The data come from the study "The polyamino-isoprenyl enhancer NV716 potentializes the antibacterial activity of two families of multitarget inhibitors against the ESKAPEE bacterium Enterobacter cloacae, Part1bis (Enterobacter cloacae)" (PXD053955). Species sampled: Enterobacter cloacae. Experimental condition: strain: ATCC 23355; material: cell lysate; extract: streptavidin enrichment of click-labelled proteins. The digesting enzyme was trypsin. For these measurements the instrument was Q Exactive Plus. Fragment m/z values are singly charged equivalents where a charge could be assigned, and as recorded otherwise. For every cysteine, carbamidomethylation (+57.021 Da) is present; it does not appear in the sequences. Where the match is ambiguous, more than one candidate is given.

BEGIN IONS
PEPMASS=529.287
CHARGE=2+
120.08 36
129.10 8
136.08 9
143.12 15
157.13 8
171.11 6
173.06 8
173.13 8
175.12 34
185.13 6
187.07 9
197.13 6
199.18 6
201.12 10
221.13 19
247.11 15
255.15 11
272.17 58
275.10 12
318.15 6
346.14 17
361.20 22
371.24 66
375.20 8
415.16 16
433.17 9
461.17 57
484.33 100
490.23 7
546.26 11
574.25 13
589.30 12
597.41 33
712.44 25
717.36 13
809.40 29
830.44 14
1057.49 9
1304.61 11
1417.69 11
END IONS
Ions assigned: y1 = 175.12, y2 = 272.17, y3 = 371.24, y4 = 484.33, y5 = 597.41, y6 = 712.44, b2 = 275.10, b3 = 346.14, b4 = 461.17, b5 = 574.25, y2-NH3 = 255.15, a2 = 247.11, a3 = 318.15, a4 = 433.17, a5 = 546.26, internal AD = 187.07, internal VP = 197.13, immonium Y = 136.08
Peptide: [Gln->pyro-Glu]-QYADIIVPR
Confidence in the match: 99%
Also possible: none
PTMs: cyclisation to pyroglutamate on the N-terminus
Molecular formula: C49H76N12O14
Taxon: Enterobacter cloacae
Measured neutral mass: 1056.559 Da
Residues whose order the peaks leave open: Q1-Y2